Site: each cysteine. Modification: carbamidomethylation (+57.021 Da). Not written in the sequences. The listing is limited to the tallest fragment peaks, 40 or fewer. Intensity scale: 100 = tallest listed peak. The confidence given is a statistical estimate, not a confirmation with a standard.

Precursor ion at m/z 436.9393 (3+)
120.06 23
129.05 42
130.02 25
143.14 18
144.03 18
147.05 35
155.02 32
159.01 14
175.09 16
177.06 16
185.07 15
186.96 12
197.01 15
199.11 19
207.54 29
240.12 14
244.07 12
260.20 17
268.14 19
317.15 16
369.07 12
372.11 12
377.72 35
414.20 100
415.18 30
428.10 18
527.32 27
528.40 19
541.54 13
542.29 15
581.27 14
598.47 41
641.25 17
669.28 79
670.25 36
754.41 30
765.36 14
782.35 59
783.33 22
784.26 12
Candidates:
- ILRDNGIIPGIK (firm)
PTMs: none; Calculated monoisotopic mass: 1307.7925 Da; Explained intensity: 56%; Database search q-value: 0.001; Protein: Fructose-bisphosphate aldolase (A0A913WT73); Position in protein: 94-105; Species: Exaiptasia diaphana; Precursor neutral mass: 1307.796 Da
Matched peaks: {"129.05": "y1-18", "147.05": "y1", "199.11": "a2", "207.54": "y4^2", "260.20": "y2", "317.15": "y3", "414.20": "y4", "415.18": "y4 M+1", "527.32": "y5", "542.29": "y10^2", "598.47": "y11^2", "669.28": "b6", "670.25": "b6 M+1", "782.35": "b7", "783.33": "b7 M+1"}

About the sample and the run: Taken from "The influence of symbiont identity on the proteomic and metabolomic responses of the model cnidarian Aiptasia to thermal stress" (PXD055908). The sample derives from Exaiptasia diaphana. enzyme=trypsin. Instrument = Orbitrap Fusion Lumos; fragmentation = HCD. The fragment scans are low resolution (about ±0.5 m/z).